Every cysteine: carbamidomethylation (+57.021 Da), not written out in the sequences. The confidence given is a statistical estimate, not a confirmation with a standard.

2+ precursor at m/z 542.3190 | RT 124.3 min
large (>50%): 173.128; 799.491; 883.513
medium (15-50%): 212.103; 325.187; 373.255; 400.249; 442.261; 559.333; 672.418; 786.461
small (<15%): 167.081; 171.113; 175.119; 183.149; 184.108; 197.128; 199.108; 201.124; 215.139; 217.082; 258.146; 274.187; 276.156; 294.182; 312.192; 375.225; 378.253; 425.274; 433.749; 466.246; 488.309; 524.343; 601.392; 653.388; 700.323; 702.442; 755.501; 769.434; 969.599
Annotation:
175.119,y1 +R
274.187,y2 +V
373.255,y3 +V
559.333,y4 +W
672.418,y5 +L
786.461,y6 +N
883.513,y7 +P
442.261,y7++
201.124,b2 +SI
769.434,y6-NH3
433.749,y7-NH3++
173.128,a2
184.108,int PN-CO
212.103,int PN
325.187,int IPN
Match: SIPNLWVVR
Confidence in the match: 99%
PTMs: none
Theoretical neutral mass: 1082.6237 Da
Precursor error: -0.2 ppm
Explained intensity: 66%
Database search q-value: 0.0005
Taxon: Aquifex aeolicus
Order taken from the database: S1-I2

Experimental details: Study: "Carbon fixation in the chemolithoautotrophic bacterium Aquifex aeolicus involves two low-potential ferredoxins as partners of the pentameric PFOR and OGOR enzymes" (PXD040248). The sample was sourced from Aquifex aeolicus. Experimental condition: strain: VF5; material: cells; medium: SME mineral medium with thiosulfate under H2/CO2; time: late exponential phase; extract: total protein extract (5% SDS), S-Trap digestion. The protease used was trypsin. Run on Q Exactive, fragmented with HCD.